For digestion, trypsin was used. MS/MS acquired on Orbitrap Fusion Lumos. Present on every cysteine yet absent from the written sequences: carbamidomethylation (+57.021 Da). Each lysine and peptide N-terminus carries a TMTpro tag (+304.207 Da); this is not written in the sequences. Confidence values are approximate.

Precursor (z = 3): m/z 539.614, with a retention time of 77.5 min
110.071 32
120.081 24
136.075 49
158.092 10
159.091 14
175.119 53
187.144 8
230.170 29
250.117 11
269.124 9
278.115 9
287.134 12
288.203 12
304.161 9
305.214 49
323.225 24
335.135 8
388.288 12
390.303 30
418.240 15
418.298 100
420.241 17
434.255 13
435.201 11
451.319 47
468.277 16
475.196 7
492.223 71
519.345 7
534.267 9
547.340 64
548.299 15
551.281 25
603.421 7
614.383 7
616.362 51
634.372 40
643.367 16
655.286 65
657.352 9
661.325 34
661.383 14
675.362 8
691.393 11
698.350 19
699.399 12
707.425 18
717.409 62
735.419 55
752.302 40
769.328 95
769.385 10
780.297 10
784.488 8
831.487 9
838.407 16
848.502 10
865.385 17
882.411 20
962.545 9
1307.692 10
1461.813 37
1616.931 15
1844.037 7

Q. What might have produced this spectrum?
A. LESTLNYGMER (0.99)

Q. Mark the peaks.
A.
175.119: y1
304.161: y2
435.201: y3
492.223: y4
655.286: y5
769.328: y6
882.411: y7
418.298: b1
547.340: b2
634.372: b3
735.419: b4
848.502: b5
962.545: b6
158.092: y1-NH3
287.134: y2-NH3
475.196: y4-NH3
752.302: y6-NH3
865.385: y7-NH3
616.362: b3-H2O
717.409: b4-H2O
390.303: a1
519.345: a2
707.425: a4
250.117: internal-NY-CO
278.115: internal-NY
335.135: internal-NYG
136.075: imm. Y
305.214: whole tag

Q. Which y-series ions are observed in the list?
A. y1, y2, y3, y4, y5, y6 and y7.

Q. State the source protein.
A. Coatomer subunit beta' (Copb2, O55029), residues 263 to 273.